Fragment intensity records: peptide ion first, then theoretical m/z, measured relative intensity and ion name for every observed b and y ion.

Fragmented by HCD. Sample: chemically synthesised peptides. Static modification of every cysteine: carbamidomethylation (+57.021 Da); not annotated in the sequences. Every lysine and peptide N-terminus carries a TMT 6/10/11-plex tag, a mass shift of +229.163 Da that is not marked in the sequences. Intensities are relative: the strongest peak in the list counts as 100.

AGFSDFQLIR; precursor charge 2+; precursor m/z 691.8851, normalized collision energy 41
175.119 55 "y1"
288.203 7 "y2"
301.207 16 "b1"
358.229 14 "b2"
401.287 6 "y3"
505.297 13 "b3"
529.346 5 "y4"
592.329 9 "b4"
676.414 63 "y5"
707.356 100 "b5"
791.441 4 "y6"
854.425 26 "b6"
878.473 6 "y7"
982.483 36 "b7"
1025.542 3 "y8"
1082.563 13 "y9"
1095.567 8 "b8"

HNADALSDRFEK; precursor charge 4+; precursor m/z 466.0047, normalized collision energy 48
184.118 28 "b1++"
241.140 45 "b2++"
276.658 8 "b3++"
334.172 11 "b4++"
367.229 100 "b1"
376.276 22 "y1"
404.748 12 "y4++"
481.272 20 "b2"
505.318 14 "y2"
505.777 13 "y6++"
552.309 3 "b3"
562.319 5 "y7++"
597.838 5 "y8++"
652.387 16 "y3"
667.336 12 "b4"
738.373 3 "b5"

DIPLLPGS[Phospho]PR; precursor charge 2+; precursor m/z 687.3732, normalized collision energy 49
175.119 30 "y1"
272.172 35 "y2"
345.197 100 "b1"
458.281 33 "b2"
555.334 16 "b3"
668.418 14 "b4"
781.502 1 "b5"

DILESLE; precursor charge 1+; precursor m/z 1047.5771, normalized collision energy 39
345.197 100 "b1"
458.281 28 "b2"
571.365 12 "b3"
700.408 9 "b4"
787.440 3 "b5"

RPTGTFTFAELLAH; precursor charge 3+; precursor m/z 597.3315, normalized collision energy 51
156.077 100 "y1"
227.114 18 "y2"
340.198 3 "y3"
371.724 4 "b5++"
386.271 9 "b1"
445.258 13 "b6++"
495.782 34 "b7++"
569.316 20 "b8++"
604.835 11 "b9++"
669.356 2 "b10++"
742.441 3 "b5"
889.509 4 "b6"
990.557 9 "b7"
1137.625 2 "b8"
1208.662 1 "b9"
1337.705 2 "b10"

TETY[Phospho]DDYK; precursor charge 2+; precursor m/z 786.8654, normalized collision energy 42
331.218 45 "b1"
376.276 53 "y1"
460.260 45 "b2"
539.339 100 "y2"
561.308 19 "b3"
654.366 32 "y3"
769.393 13 "y4"
804.338 7 "b4"
919.365 21 "b5"
1012.423 5 "y5"
1034.392 27 "b6"
1113.470 4 "y6"

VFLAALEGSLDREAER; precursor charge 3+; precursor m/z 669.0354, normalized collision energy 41
175.119 81 "y1"
304.162 5 "y2"
329.239 47 "b1"
330.675 61 "y5++"
375.199 24 "y3"
388.188 2 "y6++"
444.730 2 "y7++"
476.307 51 "b2"
488.246 4 "y8++"
504.241 25 "y4"
516.757 58 "y9++"
581.278 4 "y10++"
589.391 61 "b3"
637.820 6 "y11++"
660.428 95 "b4"
673.339 9 "y12++"
708.857 19 "y13++"
731.465 100 "b5"
751.432 4 "b12++"
765.400 15 "y14++"
815.954 6 "b13++"
838.934 48 "y15++"
844.549 18 "b6"
851.472 3 "b14++"
888.453 14 "y7"
915.994 17 "b15++"
973.592 7 "b7"
1030.613 3 "b8"
1032.507 5 "y9"
1161.549 2 "y10"
1274.634 3 "y11"

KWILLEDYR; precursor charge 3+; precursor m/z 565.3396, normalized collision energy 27
175.119 2 "y1"
294.218 2 "b1++"
338.182 62 "y2"
387.257 2 "b2++"
443.799 5 "b3++"
453.209 1 "y3"
500.341 5 "b4++"
556.883 3 "b5++"
621.405 4 "b6++"
678.918 100 "b7++"
760.450 1 "b8++"
808.420 2 "y6"

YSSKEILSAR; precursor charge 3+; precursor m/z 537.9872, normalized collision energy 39
175.119 100 "y1"
246.156 10 "y2"
333.188 11 "y3"
393.234 20 "b1"
446.272 14 "y4"
462.781 26 "b4++"
480.266 7 "b2"
523.332 5 "y7++"
527.303 95 "b5++"
559.356 22 "y5"
566.848 10 "y8++"
583.845 47 "b6++"
610.364 25 "y9++"
640.387 28 "b7++"
683.903 30 "b8++"
688.399 8 "y6"
719.421 31 "b9++"

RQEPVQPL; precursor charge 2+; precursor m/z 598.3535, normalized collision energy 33
132.102 3 "y1"
229.155 69 "y2"
357.213 3 "y3"
370.716 3 "b4++"
386.271 2 "b1"
420.250 12 "b5++"
484.280 100 "b6++"
514.330 1 "b2"
532.806 11 "b7++"
553.334 3 "y5"
643.372 11 "b3"
839.494 14 "b5"
967.552 42 "b6"